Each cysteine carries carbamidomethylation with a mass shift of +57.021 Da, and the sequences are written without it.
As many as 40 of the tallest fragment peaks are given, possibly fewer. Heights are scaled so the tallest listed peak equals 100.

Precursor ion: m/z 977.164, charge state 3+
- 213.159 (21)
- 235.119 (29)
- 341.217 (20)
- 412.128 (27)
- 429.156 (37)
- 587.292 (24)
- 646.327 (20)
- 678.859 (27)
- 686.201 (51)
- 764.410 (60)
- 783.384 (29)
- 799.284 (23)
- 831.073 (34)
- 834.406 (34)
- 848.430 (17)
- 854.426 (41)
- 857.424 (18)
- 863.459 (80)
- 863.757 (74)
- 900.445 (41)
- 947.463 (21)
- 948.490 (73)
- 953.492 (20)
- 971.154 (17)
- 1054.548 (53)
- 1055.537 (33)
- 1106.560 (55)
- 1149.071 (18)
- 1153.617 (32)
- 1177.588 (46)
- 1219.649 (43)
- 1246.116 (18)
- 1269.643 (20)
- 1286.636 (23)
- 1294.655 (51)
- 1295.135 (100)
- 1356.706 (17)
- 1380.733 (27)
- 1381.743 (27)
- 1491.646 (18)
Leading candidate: VIQPHGGGSNPLEGTQHLQDVPYVMVR picked at isotope +1 (highly likely)
Modifications: none | Chemical formula: C128H202N38O39S | Calculated monoisotopic mass: 2927.4712 Da | Bonds covered: 11 of 26 | Species: Homo sapiens
Interpreted peaks:
* 764.410 = y6
* 1106.560 = y9
* 1219.649 = y10
* 1356.706 = y11
* 678.859 = y11^2
* 1149.071 = y21^2
* 1177.588 = y22^2
* 1246.116 = y23^2
* 1294.655 = y24^2
* 213.159 = b2
* 341.217 = b3
* 947.463 = b10
* 1286.636 = b13
* 971.154 = prec-NH3^3

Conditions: The sample analysed here came from Homo sapiens. Experimental condition: run type: fraction series; strain: MHCC97H; material: cells; health: hepatocellular carcinoma; method: Q Exactive, data-dependent LC-MS/MS; fraction: fraction 11. Precursors were fragmented using HCD.